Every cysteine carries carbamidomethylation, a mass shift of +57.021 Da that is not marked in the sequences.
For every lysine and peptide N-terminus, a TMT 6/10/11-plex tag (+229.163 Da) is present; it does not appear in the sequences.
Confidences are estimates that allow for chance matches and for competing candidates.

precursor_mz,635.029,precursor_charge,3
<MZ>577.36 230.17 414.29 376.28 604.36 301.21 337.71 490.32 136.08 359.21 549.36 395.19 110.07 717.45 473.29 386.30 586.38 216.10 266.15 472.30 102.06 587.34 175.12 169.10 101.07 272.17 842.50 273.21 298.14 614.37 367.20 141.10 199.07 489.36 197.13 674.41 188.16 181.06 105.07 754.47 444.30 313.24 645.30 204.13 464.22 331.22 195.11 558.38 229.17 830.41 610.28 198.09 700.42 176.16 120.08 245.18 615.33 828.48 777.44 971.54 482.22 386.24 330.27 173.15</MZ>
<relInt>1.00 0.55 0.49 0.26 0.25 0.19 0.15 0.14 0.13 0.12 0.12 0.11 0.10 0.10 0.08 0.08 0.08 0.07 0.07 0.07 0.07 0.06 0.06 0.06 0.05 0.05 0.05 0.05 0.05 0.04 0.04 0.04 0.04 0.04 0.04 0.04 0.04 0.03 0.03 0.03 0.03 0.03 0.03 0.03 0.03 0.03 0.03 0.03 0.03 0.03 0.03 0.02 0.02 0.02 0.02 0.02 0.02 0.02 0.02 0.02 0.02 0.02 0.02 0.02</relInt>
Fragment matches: y1 (376.28) | y2 (490.32) | y3 (604.36) | y4 (717.45) | b1 (301.21) | b2 (414.29) | b3 (577.36) | b4 (674.41) | b6 (842.50) | b7 (971.54) | y2-NH3 (473.29) | y3-NH3 (587.34) | y4-NH3 (700.42) | y5-NH3 (828.48) | a1 (273.21) | a2 (386.30) | a3 (549.36) | int(PA-CO) (141.10) | int(PA) (169.10) | int(PP) (195.11) | int(SQ-H2O) (198.09) | int(SQ) (216.10) | int(PPA) (266.15) | int(PAE) (298.14) | int(PPAE) (395.19) | int(PPAES) (482.22) | int(PPAESQ) (610.28) | Imm-Q (101.07) | Imm-E (102.06) | Imm-Y (136.08) | cleaved tag (230.17)
Ranking:
- ALYPPAESQLNNK 99%
Mods: only the fixed ones; Molecular formula: C80[13C]8H141N19[15N]2O25; Theoretical neutral mass: 1902.0617 Da; Intensity explained: 75%; Protein: Signal transducing adapter molecule 2 (Stam2, O88811); Taxon: Mus musculus; Observed mass: 1902.065 Da

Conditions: The sample was taken from Mus musculus. Conditions of this sample: material: skeletal muscle. For digestion, trypsin was used. Acquired on Q Exactive HF.